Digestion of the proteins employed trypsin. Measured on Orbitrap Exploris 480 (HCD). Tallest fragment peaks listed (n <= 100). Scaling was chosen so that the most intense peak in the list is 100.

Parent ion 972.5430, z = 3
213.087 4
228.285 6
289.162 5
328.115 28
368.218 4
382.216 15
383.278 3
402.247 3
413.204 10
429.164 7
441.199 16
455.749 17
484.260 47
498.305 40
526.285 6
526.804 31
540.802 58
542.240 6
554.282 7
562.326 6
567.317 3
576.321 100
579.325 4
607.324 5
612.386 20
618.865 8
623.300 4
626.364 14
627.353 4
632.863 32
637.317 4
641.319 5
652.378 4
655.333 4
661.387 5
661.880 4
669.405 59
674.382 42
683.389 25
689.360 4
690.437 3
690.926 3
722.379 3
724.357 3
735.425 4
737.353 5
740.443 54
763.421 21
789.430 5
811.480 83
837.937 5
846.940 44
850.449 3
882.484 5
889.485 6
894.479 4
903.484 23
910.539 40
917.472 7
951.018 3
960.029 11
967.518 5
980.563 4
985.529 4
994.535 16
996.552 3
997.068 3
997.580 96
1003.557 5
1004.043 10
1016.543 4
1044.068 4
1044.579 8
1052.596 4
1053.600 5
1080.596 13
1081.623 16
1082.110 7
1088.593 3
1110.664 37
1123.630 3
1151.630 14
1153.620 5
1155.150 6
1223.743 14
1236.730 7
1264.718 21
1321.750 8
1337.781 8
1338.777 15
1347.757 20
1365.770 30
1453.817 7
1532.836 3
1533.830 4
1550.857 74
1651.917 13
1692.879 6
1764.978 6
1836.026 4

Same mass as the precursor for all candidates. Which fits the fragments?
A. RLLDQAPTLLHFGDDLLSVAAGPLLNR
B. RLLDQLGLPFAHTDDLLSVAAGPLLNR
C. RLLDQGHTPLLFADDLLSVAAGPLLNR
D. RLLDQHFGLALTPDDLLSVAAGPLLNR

D.

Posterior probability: 99%
Interpreted peaks:
289.162,y2 +NR
402.247,y3 +L
612.386,y5 +PL
669.405,y6 +G
740.443,y7 +A
811.480,y8 +A
997.580,y10 +SV
1110.664,y11 +L
1223.743,y12 +L
1338.777,y13 +D
1453.817,y14 +D
1550.857,y15 +P
1651.917,y16 +T
1764.978,y17 +L
1836.026,y18 +A
383.278,b3 +RLL
498.305,b4 +D
626.364,b5 +Q
763.421,b6 +H
382.216,b6^2
455.749,b7^2 +F
967.518,b8 +G
484.260,b8^2
1080.596,b9 +L
540.802,b9^2
1151.630,b10 +A
576.321,b10^2
1264.718,b11 +L
632.863,b11^2
1365.770,b12 +T
683.389,b12^2
789.430,b14^2 +PD
1692.879,b15 +D
846.940,b15^2
903.484,b16^2 +L
960.029,b17^2 +L
1088.593,b20^2 +SVA
652.378,y6-NH3
980.563,y10-NH3
1321.750,y13-NH3
1532.836,y15-H2O
1533.830,y15-NH3
567.317,b10-H2O^2
1347.757,b12-H2O
674.382,b12-H2O^2
837.937,b15-H2O^2
894.479,b16-H2O^2
951.018,b17-H2O^2
994.535,b18-H2O^2
1044.068,b19-H2O^2
735.425,a6
1052.596,a9
1236.730,a11
213.087,int(PD)
328.115,int(PDD)
429.164,int(TPDD)
441.199,int(PDDL)
554.282,int(PDDLL)
641.319,int(PDDLLS)
1044.579,b19-H2O^2 M+1